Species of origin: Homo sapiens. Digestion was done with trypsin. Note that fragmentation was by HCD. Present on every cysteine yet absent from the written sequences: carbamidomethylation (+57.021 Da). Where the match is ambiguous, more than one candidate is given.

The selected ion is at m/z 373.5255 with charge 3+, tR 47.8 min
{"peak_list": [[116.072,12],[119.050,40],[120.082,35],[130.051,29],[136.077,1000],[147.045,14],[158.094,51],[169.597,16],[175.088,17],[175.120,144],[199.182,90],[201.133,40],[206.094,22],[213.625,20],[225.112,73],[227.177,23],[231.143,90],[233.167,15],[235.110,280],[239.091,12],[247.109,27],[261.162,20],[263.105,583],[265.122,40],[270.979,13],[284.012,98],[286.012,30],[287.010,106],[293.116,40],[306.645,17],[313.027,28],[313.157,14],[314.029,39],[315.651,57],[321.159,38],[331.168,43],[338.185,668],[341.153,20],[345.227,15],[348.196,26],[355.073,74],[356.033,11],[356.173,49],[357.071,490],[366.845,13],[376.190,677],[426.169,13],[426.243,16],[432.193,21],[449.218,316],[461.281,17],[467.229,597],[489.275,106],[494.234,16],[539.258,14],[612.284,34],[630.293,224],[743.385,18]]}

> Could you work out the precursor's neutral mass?
1117.555 Da. Working: subtract the proton mass 1.00728 from the m/z, then multiply by 3.

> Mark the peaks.
- 175.12: y1 +R
- 338.19: y2 +Y
- 169.60: y2²⁺
- 467.23: y3 +E
- 630.29: y4 +Y
- 315.65: y4²⁺
- 743.39: y5 +I
- 263.11: b2 +DF
- 376.19: b3 +L
- 489.28: b4 +I
- 158.09: y1-NH3
- 321.16: y2-NH3
- 449.22: y3-H2O
- 225.11: y3-H2O²⁺
- 612.28: y4-H2O
- 306.65: y4-H2O²⁺
- 235.11: a2
- 348.20: a3
- 461.28: a4
- 199.18: int. LI-CO
- 227.18: int. LI
- 233.17: int. FL-CO
- 261.16: int. FL
- 265.12: int. YE-CO
- 293.12: int. YE
- 120.08: immonium F
- 136.08: immonium Y

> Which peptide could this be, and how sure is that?
DFLIYEYR
Conf.: 99%

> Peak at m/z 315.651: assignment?
The peak at m/z 315.651 is the ion y4²⁺, which here means the last 4 residues (YEYR), charge 2+.

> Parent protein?
Sodium channel regulatory subunit beta-3 (SCN3B, Q9NY72), residues 71 to 78.

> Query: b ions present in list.
b2, b3 and b4.

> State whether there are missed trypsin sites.
No missed cleavages.